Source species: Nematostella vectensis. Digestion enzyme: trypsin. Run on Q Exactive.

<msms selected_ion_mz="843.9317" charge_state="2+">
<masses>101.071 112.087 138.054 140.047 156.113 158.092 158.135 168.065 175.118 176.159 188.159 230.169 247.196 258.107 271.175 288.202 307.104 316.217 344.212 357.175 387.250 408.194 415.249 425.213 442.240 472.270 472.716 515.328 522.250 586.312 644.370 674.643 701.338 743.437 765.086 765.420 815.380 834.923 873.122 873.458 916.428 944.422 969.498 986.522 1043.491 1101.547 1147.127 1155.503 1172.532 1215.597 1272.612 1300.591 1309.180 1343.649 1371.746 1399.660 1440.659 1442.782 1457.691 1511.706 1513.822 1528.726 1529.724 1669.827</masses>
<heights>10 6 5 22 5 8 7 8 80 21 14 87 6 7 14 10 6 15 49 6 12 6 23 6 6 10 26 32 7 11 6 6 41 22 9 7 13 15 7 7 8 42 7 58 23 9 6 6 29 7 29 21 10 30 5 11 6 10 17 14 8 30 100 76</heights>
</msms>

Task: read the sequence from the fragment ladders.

The neutral mass of the precursor (m/z 843.9317, 2+) is 1685.849 Da.

The y ions, taken from the C-terminus, build up from water plus a proton (19.018):
y1 175.118: +156.100 = R
y2 288.202: +113.084 = L/I
y4 515.328: +227.126 = a gap (could be A + R, or L/I + N, or Q + V, in either order)
y5 644.370: +129.042 = E
y6 743.437: +99.067 = V
y8 986.522: +243.085 = a gap (could be D + Q, or E + N, or G + W, in either order)
y9 1101.547: +115.025 = D
y10 1215.597: +114.050 = N
y11 1272.612: +57.015 = G
y12 1343.649: +71.037 = A
How far from the last y ion to MH+? 343.21 = N with the terminal +229.16

b series, read from the N-terminus, beginning at a proton (1.007):
b1 344.212: +343.205 = N with the terminal +229.16
b2 415.249: +71.037 = A
b3 472.270: +57.021 = G
b4 586.312: +114.042 = N
b5 701.338: +115.026 = D
b6 815.380: +114.042 = N
b7 944.422: +129.042 = E
b8 1043.491: +99.069 = V
b9 1172.532: +129.041 = E
b10 1300.591: +128.059 = Q
b11 1399.660: +99.069 = V
The whole peptide (MH+ - H2O) lies 269.19 above the last b ion, matching a gap (could be L/I + R, in either order)

We match the spectrum to [TMT6plex]-NAGNDNEVEQVIR, calculated mass 1685.854 Da. The ladders do not distinguish L from I.

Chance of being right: 0.99
Interpreted peaks: y_1 = 175.118, y_2 = 288.202, y_4 = 515.328, y_5 = 644.370, y_6 = 743.437, y_8 = 986.522, y_9 = 1101.547, y_10 = 1215.597, y_11 = 1272.612, y_12 = 1343.649, b_1 = 344.212, b_2 = 415.249, b_3 = 472.270, b_4 = 586.312, b_5 = 701.338, b_6 = 815.380, b_7 = 944.422, b_8 = 1043.491, b_9 = 1172.532, b_10 = 1300.591, b_11 = 1399.660, y_1-NH3 = 158.092, y_2-NH3 = 271.175, y_8-NH3 = 969.498, b_9-NH3 = 1155.503, a_1 = 316.217, a_2 = 387.250, a_7 = 916.428, precursor-H2O++ = 834.923, int. EQ = 258.107, int. VEQ = 357.175, immonium Q = 101.071, immonium R-NH3 = 112.087, whole tag = 230.169